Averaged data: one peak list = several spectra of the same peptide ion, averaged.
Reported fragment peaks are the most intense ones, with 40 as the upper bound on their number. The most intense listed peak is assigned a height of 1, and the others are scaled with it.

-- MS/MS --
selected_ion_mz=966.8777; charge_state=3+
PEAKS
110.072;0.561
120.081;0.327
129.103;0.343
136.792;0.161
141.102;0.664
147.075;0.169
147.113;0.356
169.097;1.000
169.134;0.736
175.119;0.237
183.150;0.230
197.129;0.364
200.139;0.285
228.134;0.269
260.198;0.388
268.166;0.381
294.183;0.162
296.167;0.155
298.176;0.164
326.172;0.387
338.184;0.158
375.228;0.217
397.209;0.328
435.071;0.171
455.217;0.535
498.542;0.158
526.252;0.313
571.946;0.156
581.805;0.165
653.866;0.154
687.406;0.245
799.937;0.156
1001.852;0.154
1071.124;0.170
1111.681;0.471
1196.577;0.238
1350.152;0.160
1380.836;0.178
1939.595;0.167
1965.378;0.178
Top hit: APVEEIETVAALSHAVGLPITLAQLDIK (confidence 0.90)
Formula: C131H220N32O41 | Monoisotopic mass: 2897.6114 Da | Backbone bonds with an ion: 9 of 27
What each peak is: [(110.072, "imm. H"), (129.103, "y1-H2O"), (141.102, "a2"), (147.113, "y1"), (169.097, "b2"), (169.134, "int PV-CO"), (197.129, "int PV"), (228.134, "int AVG"), (260.198, "y2"), (268.166, "b3"), (326.172, "int PVE"), (338.184, "int LSH"), (375.228, "y3"), (397.209, "b4"), (455.217, "int PVEE"), (526.252, "b5"), (687.406, "y6"), (1111.681, "y10")]

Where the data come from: Sample source (organism): Escherichia coli. Ions fragmented via HCD.